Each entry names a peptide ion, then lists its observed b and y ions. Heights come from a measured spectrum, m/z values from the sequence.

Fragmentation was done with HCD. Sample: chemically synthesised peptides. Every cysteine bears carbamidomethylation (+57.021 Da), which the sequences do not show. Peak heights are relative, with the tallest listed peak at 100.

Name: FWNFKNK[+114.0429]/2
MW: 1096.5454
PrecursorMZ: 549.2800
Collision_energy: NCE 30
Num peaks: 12
261.156 58 y1
334.155 43 b2
375.199 21 y2
382.706 1 y5^2
448.198 10 b3
475.746 6 y6^2
503.294 25 y3
595.266 1 b4
650.362 35 y4
764.405 100 y5
837.404 4 b6
950.484 14 y6

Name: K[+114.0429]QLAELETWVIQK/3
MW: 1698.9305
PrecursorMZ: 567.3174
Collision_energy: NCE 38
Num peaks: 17
147.113 34 y1
275.171 54 y2
371.204 27 b2
387.729 3 y6^2
388.255 80 y3
399.229 5 b6^2
484.288 39 b3
487.324 65 y4
555.325 32 b4
673.403 40 y5
684.367 100 b5
774.451 52 y6
797.452 37 b6
903.493 16 y7
926.494 11 b7
1016.578 4 y8
1027.542 9 b8

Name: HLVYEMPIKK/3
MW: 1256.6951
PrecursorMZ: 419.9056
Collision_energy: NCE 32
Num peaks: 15
147.113 28 y1
243.176 36 y4^2
251.150 89 b2
275.208 66 y2
308.696 3 y5^2
350.219 68 b3
388.292 21 y3
454.749 1 y7^2
485.345 100 y4
513.282 58 b4
616.385 12 y5
642.325 65 b5
745.428 4 y6
773.365 3 b6
908.491 2 y7

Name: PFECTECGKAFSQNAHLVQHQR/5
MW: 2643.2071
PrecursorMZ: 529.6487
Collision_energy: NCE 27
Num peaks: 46
175.119 9 y1
220.622 11 y3^2
245.128 40 b2
303.178 28 y2
306.507 11 y7^3
330.186 5 y8^3
334.185 4 y5^2
368.200 4 y9^3
374.171 24 b3
390.727 13 y6^2
439.897 10 y11^3
440.236 33 y3
459.257 61 y7^2
488.920 9 y12^3
494.775 32 y8^2
512.599 3 y13^3
534.202 14 b4
551.797 48 y9^2
555.297 6 y14^3
568.295 26 y4
574.305 32 y15^3
590.742 10 b10^2
615.826 16 y10^2
627.648 100 y16^3
635.249 12 b5
659.342 46 y11^2
659.958 9 b17^3
664.276 4 b11^2
667.363 28 y5
670.662 34 y17^3
692.980 9 b18^3
704.345 63 y18^3
707.792 7 b12^2
732.876 19 y12^2
735.667 9 b19^3
757.688 63 y19^3
764.292 16 b6
768.395 22 y13^2
771.821 9 b13^2
780.448 18 y6
800.703 18 y20^3
828.843 5 b14^2
832.442 4 y14^2
860.953 7 y15^2
917.506 6 y7
981.344 3 b8